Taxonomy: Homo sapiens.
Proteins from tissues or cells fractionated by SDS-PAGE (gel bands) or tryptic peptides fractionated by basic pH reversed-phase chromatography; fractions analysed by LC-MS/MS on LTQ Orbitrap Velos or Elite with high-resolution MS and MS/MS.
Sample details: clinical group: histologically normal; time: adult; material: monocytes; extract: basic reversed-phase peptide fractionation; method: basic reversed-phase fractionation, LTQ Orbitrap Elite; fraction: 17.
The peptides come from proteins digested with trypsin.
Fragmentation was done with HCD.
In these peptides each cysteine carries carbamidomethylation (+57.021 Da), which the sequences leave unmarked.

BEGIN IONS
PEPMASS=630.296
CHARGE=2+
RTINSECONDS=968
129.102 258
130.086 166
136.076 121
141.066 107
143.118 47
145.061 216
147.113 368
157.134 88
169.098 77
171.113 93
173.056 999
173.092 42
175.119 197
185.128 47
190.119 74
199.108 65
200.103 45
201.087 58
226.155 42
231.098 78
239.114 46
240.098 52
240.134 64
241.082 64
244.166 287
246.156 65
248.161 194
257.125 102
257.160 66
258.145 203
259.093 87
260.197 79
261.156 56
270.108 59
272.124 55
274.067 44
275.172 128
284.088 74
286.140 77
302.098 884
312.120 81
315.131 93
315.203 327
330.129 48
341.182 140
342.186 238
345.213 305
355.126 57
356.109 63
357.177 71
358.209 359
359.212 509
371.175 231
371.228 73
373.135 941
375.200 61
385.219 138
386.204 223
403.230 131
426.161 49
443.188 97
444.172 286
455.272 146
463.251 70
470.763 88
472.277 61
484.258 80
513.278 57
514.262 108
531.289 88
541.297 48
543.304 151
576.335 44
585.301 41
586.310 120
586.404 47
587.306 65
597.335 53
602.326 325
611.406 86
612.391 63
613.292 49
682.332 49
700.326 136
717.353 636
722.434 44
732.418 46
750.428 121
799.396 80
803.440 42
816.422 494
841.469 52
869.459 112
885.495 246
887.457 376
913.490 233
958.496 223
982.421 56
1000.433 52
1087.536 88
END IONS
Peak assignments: 147.113: y1; 275.172: y2; 403.230: y3; 531.289: y4; 602.326: y5; 717.353: y6; 816.422: y7; 887.457: y8; 958.496: y9; 1087.536: y10; 173.056: b1; 302.098: b2; 373.135: b3; 444.172: b4; 129.102: y1-H2O; 130.086: y1-NH3; 257.160: y2-H2O; 258.145: y2-NH3; 385.219: y3-H2O; 386.204: y3-NH3; 513.278: y4-H2O; 514.262: y4-NH3; 585.301: y5-NH3; 700.326: y6-NH3; 799.396: y7-NH3; 284.088: b2-H2O; 355.126: b3-H2O; 426.161: b4-H2O; 145.061: a1; 143.118: internal-AV-CO; 171.113: internal-AV; 173.092: internal-EA-CO; 200.103: internal-AQ; 201.087: internal-EA; 257.125: internal-QQ; 272.124: internal-EAA; 286.140: internal-AVD; 315.131: internal-DAQ; 357.177: internal-AAVD; 443.188: internal-DAQQ
Candidate sequences: {"[+43.0058]-EEAAVDAQQQK": "99%"}
PTMs: carbamylation on the N-terminus
Molecular formula: C50H82N16O22
Calculated monoisotopic mass: 1258.5790 Da
Backbone bonds with an ion: 10 of 10
Stretches of unproven order: none